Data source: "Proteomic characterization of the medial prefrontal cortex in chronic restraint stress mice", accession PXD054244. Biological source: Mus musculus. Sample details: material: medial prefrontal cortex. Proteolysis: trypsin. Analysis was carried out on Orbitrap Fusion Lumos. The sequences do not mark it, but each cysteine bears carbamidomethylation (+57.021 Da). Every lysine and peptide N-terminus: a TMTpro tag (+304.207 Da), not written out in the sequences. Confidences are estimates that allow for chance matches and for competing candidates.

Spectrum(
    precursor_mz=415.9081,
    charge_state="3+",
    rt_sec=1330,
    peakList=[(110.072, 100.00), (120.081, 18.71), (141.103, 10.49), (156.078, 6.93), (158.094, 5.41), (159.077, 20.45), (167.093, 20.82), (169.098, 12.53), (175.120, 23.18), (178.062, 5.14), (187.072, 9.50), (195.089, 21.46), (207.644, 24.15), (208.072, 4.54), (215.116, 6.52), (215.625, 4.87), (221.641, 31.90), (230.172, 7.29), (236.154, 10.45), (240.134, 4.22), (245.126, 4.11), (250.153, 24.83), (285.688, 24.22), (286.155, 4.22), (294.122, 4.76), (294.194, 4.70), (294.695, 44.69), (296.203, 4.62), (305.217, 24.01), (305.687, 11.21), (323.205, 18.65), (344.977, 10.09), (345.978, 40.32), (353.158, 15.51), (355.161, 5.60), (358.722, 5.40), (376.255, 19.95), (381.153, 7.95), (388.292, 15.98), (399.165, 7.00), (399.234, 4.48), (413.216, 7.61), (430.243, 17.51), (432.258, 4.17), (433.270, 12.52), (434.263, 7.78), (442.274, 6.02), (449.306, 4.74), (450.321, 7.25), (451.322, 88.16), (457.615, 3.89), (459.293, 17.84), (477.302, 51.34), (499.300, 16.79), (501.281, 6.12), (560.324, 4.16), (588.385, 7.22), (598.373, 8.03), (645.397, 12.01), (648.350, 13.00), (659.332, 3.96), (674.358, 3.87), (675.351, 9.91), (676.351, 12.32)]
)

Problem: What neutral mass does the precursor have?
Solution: 1244.702 Da = 3 × (m/z − 1.00728).

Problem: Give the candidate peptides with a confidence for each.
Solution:
* HGVFAPASR, probability 99%

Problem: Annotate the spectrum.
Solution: immonium H 110.072, immonium F 120.081, y1-NH3 158.094, y1 175.120, y4++ 215.625, b1++ 221.641, int. APA 240.134, y2-NH3 245.126, b2++ 250.153, tag ion 305.217, y4-NH3 413.216, y4 430.243, b1 442.274, b2 499.300, y5 501.281, b3 598.373, y6 648.350